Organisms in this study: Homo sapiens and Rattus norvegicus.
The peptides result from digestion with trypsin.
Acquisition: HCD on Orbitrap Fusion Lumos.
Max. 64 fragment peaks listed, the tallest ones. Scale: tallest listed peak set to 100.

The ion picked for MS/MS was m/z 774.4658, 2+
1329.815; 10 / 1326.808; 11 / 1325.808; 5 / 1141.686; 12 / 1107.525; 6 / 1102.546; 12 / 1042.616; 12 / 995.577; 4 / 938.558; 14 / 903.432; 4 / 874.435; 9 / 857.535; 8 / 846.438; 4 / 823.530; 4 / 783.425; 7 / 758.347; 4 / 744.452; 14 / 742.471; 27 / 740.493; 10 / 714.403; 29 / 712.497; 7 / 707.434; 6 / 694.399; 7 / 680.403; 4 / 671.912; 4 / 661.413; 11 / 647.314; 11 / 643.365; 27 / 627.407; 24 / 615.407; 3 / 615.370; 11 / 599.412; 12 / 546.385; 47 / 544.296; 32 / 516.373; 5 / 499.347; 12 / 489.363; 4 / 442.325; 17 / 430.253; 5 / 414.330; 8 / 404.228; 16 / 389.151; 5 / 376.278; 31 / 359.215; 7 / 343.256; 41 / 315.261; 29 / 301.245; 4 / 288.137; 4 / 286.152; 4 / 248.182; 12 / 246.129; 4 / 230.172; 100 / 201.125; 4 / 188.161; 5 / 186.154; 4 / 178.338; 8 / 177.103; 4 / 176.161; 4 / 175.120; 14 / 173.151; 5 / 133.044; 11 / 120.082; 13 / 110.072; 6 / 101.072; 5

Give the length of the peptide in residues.
Length: 10 residues.

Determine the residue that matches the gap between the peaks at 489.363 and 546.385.
A difference of 57.022 is observed; it matches glycine (G), residue mass 57.021.

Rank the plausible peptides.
{"[+229.1629]-IVGQLM[+15.9949]DGLK[+229.1629]": "very strong, 99%"}

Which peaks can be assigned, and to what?
376.28 y1; 489.36 y2; 546.39 y3; 661.41 y4; 343.26 b1; 442.33 b2; 499.35 b3; 627.41 b4; 740.49 b5; 744.45 y5-CH4SO; 857.54 y6-CH4SO; 1042.62 y8-CH4SO; 1141.69 y9-CH4SO; 823.53 b6-CH4SO; 938.56 b7-CH4SO; 995.58 b8-CH4SO; 315.26 a1; 414.33 a2; 599.41 a4; 712.50 a5; 742.47 parent-CH4SO(2+); 101.07 Q immonium; 230.17 cleaved tag
Apparently also in the isolation window: [+229.1629]-EANVAC[+57.0215]LDLGFQQGADTQR, charge 3, m/z 774.71; its peaks: 175.12 y1; 404.23 y3; 430.25 b2; 544.30 b3; 643.37 b4; 647.31 y6; 714.40 b5; 874.44 b6; 903.43 y8; 1102.55 b8; 1107.53 y10